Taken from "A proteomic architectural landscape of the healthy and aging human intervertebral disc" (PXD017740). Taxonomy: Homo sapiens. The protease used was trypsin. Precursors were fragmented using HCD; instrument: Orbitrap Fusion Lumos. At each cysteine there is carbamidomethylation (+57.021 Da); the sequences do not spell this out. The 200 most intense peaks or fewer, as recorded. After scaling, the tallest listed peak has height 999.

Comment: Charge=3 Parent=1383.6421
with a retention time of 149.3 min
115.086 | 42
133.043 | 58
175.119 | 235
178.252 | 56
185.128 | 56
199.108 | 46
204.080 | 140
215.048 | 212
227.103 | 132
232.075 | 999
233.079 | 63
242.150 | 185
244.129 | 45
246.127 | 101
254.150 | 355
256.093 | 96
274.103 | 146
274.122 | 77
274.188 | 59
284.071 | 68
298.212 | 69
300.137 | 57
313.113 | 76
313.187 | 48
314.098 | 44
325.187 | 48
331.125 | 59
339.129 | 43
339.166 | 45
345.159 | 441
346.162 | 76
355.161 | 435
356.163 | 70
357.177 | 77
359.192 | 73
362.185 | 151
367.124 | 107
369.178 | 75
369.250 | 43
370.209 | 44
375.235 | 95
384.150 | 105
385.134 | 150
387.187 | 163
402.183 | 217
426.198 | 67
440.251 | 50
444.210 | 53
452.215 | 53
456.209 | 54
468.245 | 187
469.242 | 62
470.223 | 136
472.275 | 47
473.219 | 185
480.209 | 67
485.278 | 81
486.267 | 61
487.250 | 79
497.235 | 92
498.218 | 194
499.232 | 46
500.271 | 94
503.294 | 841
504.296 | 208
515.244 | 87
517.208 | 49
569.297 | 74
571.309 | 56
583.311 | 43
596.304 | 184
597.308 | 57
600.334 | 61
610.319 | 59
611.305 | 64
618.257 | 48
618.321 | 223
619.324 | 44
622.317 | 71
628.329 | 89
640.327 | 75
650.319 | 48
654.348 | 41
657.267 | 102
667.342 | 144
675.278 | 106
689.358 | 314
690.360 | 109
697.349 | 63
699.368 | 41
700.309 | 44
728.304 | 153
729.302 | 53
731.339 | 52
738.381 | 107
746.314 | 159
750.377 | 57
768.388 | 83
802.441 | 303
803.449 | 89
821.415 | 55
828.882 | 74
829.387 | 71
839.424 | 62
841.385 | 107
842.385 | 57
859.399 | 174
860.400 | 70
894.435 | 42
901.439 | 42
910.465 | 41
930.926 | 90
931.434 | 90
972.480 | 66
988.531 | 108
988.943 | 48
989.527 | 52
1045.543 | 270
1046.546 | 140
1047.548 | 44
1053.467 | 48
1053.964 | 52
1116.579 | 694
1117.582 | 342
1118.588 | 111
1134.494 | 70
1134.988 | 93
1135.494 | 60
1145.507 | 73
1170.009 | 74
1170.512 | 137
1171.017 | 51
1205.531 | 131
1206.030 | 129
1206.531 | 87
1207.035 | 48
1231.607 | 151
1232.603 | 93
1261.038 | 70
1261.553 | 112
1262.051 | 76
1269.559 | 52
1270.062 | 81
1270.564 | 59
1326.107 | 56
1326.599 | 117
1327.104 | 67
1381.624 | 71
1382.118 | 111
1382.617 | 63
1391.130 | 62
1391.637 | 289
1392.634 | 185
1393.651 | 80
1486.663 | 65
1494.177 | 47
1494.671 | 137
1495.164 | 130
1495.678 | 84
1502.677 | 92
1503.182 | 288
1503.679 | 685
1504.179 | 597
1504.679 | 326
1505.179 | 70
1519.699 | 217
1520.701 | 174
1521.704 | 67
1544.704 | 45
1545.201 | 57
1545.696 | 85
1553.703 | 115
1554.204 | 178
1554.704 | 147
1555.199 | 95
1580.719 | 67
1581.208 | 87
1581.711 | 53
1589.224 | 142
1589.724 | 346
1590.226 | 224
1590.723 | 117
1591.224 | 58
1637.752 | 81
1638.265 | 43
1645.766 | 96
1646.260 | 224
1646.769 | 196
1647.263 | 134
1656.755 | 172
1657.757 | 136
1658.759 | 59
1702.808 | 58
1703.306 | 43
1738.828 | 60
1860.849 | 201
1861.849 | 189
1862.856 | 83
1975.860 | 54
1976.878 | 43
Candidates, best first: {"ACLQN[Deamidated]SAIIATPEQLQAAYEDGFHQCDAGWLADQTVR": "fairly confident"}
Mods: deamidation on N5 | Calculated mass: 4147.9004 Da | Precursor error: +1.0 ppm | Matched intensity: 79% | Protein: Aggrecan core protein (ACAN, P16112) | Stretches of unproven order: A1-C2, N5-S6, P12-Q14, Y19-E20, G22-F23
Fragment matches: imm C(cam) 133.043 | y1 175.119 | int(AI) 185.128 | int(TP) 199.108 | a2 204.080 | int(PE) 227.103 | b2 232.075 | b2 iso1 233.079 | int(LQ) 242.150 | int(CL-CO) 246.127 | int(N[Deamidated]SA-H2O) 256.093 | int(N[Deamidated]SA) 274.103 | int(CL) 274.122 | y2 274.188 | int(AII) 298.212 | int(QN[Deamidated]S-H2O) 313.113 | int(LQA) 313.187 | int(QN[Deamidated]S) 331.125 | b3 345.159 | b3 iso1 346.162 | int(PEQ) 355.161 | int(PEQ) iso1 356.163 | int(LQN[Deamidated]) 357.177 | int(AIIA) 369.250 | int(QLQ) 370.209 | y3 375.235 | int(N[Deamidated]SAI) 387.187 | int(CLQ) 402.183 | int(LQN[Deamidated]S) 444.210 | int(TPEQ) 456.209 | int(PEQL) 468.245 | b4 473.219 | y4-H2O 485.278 | y4-NH3 486.267 | y4 503.294 | y4 iso1 504.296 | int(CLQN[Deamidated]) 517.208 | int(PEQLQ) 596.304 | int(PEQLQ) iso1 597.308 | y5 618.321 | y5 iso1 619.324 | b6-H2O 657.267 | int(PEQLQA) 667.342 | b6 675.278 | y6 689.358 | y6 iso1 690.360 | b7-H2O 728.304 | b7-H2O iso1 729.302 | b7 746.314 | y7 802.441 | y7 iso1 803.449 | y14^2+ 828.882 | y14^2+ iso1 829.387 | b8-H2O 841.385 | b8-H2O iso1 842.385 | b8 859.399 | b8 iso1 860.400 | y16^2+ 930.926 | y16^2+ iso1 931.434 | b9 972.480 | y8 988.531 | y8 iso1 989.527 | y9 1045.543 | y9 iso1 1046.546 | y9 iso2 1047.548 | y10 1116.579 | y10 iso1 1117.582 | y10 iso2 1118.588 | y19^2+ 1134.494 | y19^2+ iso1 1134.988 | y19^2+ iso2 1135.494 | y20^2+ 1170.009 | y20^2+ iso1 1170.512 | y20^2+ iso2 1171.017 | y21^2+ 1205.531 | y21^2+ iso1 1206.030 | y21^2+ iso2 1206.531 | y21^2+ iso3 1207.035 | y11 1231.607 | y11 iso1 1232.603 | y22-NH3^2+ 1261.038 | y22^2+ 1269.559 | y22^2+ iso1 1270.062 | y22^2+ iso2 1270.564 | y23^2+ 1326.107 | y23^2+ iso1 1326.599 | y23^2+ iso2 1327.104 | y24-NH3^2+ 1381.624 | y24-NH3^2+ iso1 1382.118 | y24-NH3^2+ iso2 1382.617 | y12 1391.637 | y12 iso1 1392.634 | y26-H2O^2+ 1494.177 | y26-NH3^2+ 1494.671 | y26-NH3^2+ iso1 1495.164 | y26-NH3^2+ iso2 1495.678 | y13-NH3 1502.677 | y26^2+ 1503.182 | y26^2+ iso1 1503.679 | y26^2+ iso2 1504.179 | y26^2+ iso3 1504.679 | y13 1519.699 | y13 iso1 1520.701 | y13 iso2 1521.704 | y27-H2O^2+ 1544.704 | y27-H2O^2+ iso1 1545.201 | y27-H2O^2+ iso2 1545.696 | y27^2+ 1553.703 | y27^2+ iso1 1554.204 | y27^2+ iso2 1554.704 | y27^2+ iso3 1555.199 | y28-NH3^2+ 1580.719 | y28-NH3^2+ iso1 1581.208 | y28-NH3^2+ iso2 1581.711 | y28^2+ 1589.224 | y28^2+ iso1 1589.724 | y28^2+ iso2 1590.226 | y28^2+ iso3 1590.723 | y29^2+ 1645.766 | y29^2+ iso1 1646.260 | y29^2+ iso2 1646.769 | y29^2+ iso3 1647.263 | y14 1656.755 | y14 iso1 1657.757 | y14 iso2 1658.759 | y16 1860.849 | y16 iso1 1861.849 | y16 iso2 1862.856 | y17 1975.860 | y17 iso1 1976.878